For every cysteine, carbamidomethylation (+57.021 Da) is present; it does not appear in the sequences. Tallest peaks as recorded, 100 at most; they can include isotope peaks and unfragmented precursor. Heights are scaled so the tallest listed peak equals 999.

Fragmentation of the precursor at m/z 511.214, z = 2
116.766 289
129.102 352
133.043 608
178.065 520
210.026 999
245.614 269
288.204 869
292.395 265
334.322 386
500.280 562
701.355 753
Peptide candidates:
#1 CCSNPDLR (90%)
Modified residues: only the fixed ones
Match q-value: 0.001
Measured neutral mass: 1020.413 Da
Identified fragments: 133.043 = a1, 288.204 = y2, 500.280 = y4, 701.355 = y6

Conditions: Enzymatic digestion was performed using trypsin. The measurements used Q Exactive as the mass spectrometer and HCD for fragmentation.